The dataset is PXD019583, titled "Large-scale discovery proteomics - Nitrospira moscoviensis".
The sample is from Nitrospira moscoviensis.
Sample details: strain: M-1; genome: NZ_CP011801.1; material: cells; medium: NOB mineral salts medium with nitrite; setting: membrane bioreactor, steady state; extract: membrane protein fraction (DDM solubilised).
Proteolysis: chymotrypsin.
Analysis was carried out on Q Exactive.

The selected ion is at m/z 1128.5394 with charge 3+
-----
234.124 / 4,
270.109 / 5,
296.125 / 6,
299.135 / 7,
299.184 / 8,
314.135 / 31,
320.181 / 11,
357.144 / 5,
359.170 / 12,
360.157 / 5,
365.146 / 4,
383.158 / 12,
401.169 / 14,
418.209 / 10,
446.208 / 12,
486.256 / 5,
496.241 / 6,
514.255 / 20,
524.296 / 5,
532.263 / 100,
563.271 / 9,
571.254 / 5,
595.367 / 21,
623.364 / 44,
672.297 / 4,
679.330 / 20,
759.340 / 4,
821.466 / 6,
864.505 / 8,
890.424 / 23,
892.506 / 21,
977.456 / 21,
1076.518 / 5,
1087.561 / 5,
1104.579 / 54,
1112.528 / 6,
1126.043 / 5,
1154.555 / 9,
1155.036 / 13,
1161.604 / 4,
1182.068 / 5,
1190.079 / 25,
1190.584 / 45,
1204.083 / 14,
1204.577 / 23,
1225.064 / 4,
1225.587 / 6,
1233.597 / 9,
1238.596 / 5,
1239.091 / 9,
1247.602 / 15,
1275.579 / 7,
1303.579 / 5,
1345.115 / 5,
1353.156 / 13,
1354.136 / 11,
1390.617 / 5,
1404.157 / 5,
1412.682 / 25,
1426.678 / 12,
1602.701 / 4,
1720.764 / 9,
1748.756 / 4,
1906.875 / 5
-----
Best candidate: RAAPGAVPTAPDGMNASGSEGREAGVSPNFPDTSL (highly likely)
Formula: C141H223N43O52S; Theoretical neutral mass: 3382.5848 Da; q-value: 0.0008; Precursor neutral mass: 3382.596 Da; Specificity: one end was not made by the enzyme
Annotated peaks: 320.181 = y3 | 532.263 = y5 | 679.330 = y6 | 890.424 = y8 | 977.456 = y9 | 1076.518 = y10 | 1204.577 = y12 | 1906.875 = y19 | 299.184 = b3 | 524.296 = b6 | 623.364 = b7 | 821.466 = b9 | 892.506 = b10 | 1104.579 = b12 | 1161.604 = b13 | 1126.043 = b24^2+ | 1154.555 = b25^2+ | 1204.083 = b26^2+ | 1247.602 = b27^2+ | 1353.156 = b29^2+ | 1426.678 = b30^2+ | 514.255 = y5-H2O | 1087.561 = b12-NH3 | 1238.596 = b27-H2O^2+ | 1239.091 = b27-NH3^2+ | 595.367 = a7 | 864.505 = a10 | 270.109 = int. PDG | 296.125 = int. PDT-H2O | 299.135 = int. SPN | 314.135 = int. PDT | 359.170 = int. PNF | 360.157 = int. FPD | 401.169 = int. PDTS | 446.208 = int. SPNF | 571.254 = int. PNFPD | 672.297 = int. PNFPDT